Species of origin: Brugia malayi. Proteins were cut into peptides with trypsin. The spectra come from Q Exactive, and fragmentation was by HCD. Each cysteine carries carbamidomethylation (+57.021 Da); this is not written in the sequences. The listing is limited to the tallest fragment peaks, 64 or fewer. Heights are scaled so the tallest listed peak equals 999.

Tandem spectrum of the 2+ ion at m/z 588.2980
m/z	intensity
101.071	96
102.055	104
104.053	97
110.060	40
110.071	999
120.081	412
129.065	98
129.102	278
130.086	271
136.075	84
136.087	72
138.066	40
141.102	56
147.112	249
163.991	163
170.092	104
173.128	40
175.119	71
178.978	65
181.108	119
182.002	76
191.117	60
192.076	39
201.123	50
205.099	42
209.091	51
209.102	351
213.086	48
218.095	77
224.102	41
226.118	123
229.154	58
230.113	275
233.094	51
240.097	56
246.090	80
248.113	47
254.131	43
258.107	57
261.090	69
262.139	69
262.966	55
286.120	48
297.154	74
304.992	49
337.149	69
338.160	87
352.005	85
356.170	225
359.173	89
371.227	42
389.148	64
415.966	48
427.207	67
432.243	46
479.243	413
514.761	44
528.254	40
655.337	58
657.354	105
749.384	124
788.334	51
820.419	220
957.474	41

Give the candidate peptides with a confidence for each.
FAHATMEQIK (confident, 99%)

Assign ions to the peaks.
147.112 [y1+], 749.384 [y6+], 820.419 [y7+], 957.474 [y8+], 479.243 [y8++], 514.761 [y9++], 356.170 [b3+], 427.207 [b4+], 528.254 [b5+], 788.334 [b7+], 129.102 [y1-H2O+], 130.086 [y1-NH3+], 371.227 [y3-NH3+], 338.160 [b3-H2O+], 191.117 [a2+], 181.108 [internal-AH-CO], 205.099 [internal-TM-CO], 209.102 [internal-AH], 230.113 [internal-EQ-CO], 233.094 [internal-TM], 240.097 [internal-EQ-H2O], 258.107 [internal-EQ], 261.090 [internal-ME], 389.148 [internal-MEQ], 101.071 [immonium Q], 102.055 [immonium E], 104.053 [immonium M], 110.071 [immonium H], 120.081 [immonium F]

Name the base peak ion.
The peak at m/z 110.071 is the ion immonium H, which here means the immonium ion of histidine.

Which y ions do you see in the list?
y1, y6, y7, y8 and y9.

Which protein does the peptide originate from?
Multifunctional fusion protein (Bma-alh-6, A0A0J9Y7J2), residues 101 to 110.

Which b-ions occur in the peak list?
b3, b4, b5 and b7.